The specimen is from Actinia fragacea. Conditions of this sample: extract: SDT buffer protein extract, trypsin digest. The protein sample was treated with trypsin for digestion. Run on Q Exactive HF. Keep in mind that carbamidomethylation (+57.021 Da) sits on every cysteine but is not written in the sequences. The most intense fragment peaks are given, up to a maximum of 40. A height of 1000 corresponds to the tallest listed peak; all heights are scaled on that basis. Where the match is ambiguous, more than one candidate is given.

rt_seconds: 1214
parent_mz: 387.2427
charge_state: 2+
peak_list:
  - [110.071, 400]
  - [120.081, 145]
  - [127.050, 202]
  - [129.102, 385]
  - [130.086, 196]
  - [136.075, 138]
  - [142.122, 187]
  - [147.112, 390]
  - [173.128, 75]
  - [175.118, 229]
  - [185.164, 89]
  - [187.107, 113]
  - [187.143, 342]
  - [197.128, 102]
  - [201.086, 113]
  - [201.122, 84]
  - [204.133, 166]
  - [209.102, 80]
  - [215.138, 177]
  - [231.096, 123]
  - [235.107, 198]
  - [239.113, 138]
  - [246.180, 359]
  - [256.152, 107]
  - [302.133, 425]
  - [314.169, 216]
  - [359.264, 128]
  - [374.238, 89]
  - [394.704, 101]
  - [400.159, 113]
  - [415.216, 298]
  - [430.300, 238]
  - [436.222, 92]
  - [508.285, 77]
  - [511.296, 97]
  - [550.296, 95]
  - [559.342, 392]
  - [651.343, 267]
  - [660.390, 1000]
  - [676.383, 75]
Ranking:
- ITEALVK [0.99]
Elemental formula: C35H64N8O11
Theoretical neutral mass: 772.4695 Da
Mass error: +1.8 ppm
Explained intensity: 59%
Observed mass: 772.471 Da
Peptide ends: one end was not made by the enzyme
Order not fixed by the main ion series: none
Assigned peaks: 147.112: y1; 246.180: y2; 359.264: y3; 430.300: y4; 559.342: y5; 660.390: y6; 215.138: b2; 415.216: b4; 129.102: y1-H2O; 130.086: y1-NH3; 197.128: b2-H2O; 187.143: a2; 201.086: int(EA); 231.096: int(TE); 302.133: int(TEA); 314.169: int(EAL)